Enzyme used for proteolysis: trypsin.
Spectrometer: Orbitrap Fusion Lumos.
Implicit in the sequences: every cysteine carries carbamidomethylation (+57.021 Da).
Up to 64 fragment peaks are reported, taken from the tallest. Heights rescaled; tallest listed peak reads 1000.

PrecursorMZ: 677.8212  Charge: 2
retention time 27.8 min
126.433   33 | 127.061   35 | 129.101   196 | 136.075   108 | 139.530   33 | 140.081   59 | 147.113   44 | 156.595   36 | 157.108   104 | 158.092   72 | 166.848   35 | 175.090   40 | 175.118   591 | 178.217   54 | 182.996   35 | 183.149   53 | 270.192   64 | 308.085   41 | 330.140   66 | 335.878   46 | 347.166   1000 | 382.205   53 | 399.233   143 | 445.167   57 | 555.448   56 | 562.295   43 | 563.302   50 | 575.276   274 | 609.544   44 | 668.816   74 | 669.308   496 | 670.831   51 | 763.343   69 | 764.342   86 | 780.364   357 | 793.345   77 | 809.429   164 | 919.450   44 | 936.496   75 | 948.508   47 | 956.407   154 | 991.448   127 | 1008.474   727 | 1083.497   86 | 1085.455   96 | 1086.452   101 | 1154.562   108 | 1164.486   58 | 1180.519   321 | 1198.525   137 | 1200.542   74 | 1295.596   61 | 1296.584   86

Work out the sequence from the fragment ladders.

The neutral mass calculated from the precursor m/z 677.8212 and charge 2+ is 1353.628 Da.

y ions, from the C-terminus, starting at water plus a proton (19.018):
y1 175.118: +156.100 = R
y3 347.166: +172.048 = a gap (could be D + G, in either order)
y5 575.276: +228.110 = a gap (could be D + L/I, or E + V, or M + P, in either order)
y ion 793.345: +218.069 = a gap (could be A + M(+15.99), or M + S, in either order)
y ion 956.407: +163.062 = Y
y ion 1085.455: +129.048 = E
y ion 1198.525: +113.070 = L/I
Delta (MH+ - last y): 156.11 = R

The b ladder begins at 1.007 (a proton) and is read from the N-terminus:
b2 270.192: +269.185 = a gap (could be L/I + R, in either order)
b3 399.233: +129.041 = E
b4 562.295: +163.062 = Y
b ion 780.364: +218.069 = a gap (could be A + M(+15.99), or M + S, in either order)
b ion 1008.474: +228.110 = a gap (could be D + L/I, or E + V, or M + P, in either order)
b ion 1180.519: +172.045 = a gap (could be D + G, in either order)
MH+ minus water minus the last b ion: 156.11 = R

Partial sequence: RLEY[gap 218.069][gap 228.110][gap 172.045]R. Leu and Ile weigh the same, so both are written L.

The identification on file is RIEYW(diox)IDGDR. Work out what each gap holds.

- W(diox): calculated 218.069, observed 218.069
- ID: calculated 228.111, observed 228.110
- GD: calculated 172.048, observed 172.045
The peptide's calculated mass is 1353.631 Da.

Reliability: very likely, 90%
Fragment ions: 175.118 -> y1 +R; 347.166 -> y3 +GD; 575.276 -> y5 +ID; 793.345 -> y6 +W(diox); 956.407 -> y7 +Y; 1085.455 -> y8 +E; 1198.525 -> y9 +I; 270.192 -> b2 +RI; 399.233 -> b3 +E; 562.295 -> b4 +Y; 780.364 -> b5 +W(diox); 1008.474 -> b7 +ID; 1180.519 -> b9 +GD; 157.108 -> y1-H2O; 158.092 -> y1-NH3; 330.140 -> y3-NH3; 445.167 -> y4-NH3; 382.205 -> b3-NH3; 763.343 -> b5-NH3; 991.448 -> b7-NH3; 668.816 -> precursor-H2O²⁺; 669.308 -> precursor-NH3²⁺; 136.075 -> Imm-Y; 1086.452 -> y8 iso1